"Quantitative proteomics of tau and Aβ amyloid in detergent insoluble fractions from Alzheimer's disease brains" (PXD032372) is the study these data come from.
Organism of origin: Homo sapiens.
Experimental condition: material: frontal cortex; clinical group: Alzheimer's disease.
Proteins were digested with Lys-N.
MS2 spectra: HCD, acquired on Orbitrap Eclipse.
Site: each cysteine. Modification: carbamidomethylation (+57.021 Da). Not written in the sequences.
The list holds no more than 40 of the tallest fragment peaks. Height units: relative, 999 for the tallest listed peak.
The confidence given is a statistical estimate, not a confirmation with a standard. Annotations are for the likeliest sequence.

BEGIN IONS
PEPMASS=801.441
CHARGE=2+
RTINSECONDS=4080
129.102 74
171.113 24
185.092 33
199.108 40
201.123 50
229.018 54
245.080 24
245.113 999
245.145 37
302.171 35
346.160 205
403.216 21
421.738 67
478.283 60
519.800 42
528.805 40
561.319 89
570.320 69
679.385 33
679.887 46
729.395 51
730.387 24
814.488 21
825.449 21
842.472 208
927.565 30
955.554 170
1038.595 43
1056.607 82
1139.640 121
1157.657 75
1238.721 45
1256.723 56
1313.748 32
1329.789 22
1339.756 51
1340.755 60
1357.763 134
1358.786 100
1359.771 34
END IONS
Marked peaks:
245.11 → y2 +PE
346.16 → y3 +T
729.40 → b7
842.47 → b8 +L
421.74 → b8++
955.55 → b9 +I
478.28 → b9++
1056.61 → b10 +T
528.81 → b10++
1157.66 → b11 +T
1256.72 → b12 +V
1357.76 → b13 +T
679.39 → b13++
825.45 → b8-NH3
1038.60 → b10-H2O
519.80 → b10-H2O++
1139.64 → b11-H2O
570.32 → b11-H2O++
1238.72 → b12-H2O
1339.76 → b13-H2O
1340.76 → b13-NH3
927.57 → a9
171.11 → internal-GI
199.11 → internal-TP
201.12 → internal-IS
302.17 → internal-TTV
403.22 → internal-TTVT
679.89 → b13++ isotope
Potential peptides: {"KGISQTNLITTVTPE": "very strong"}
Elemental formula: C69H120N18O25
Monoisotopic mass: 1600.8672 Da
Bond coverage: 7 of 14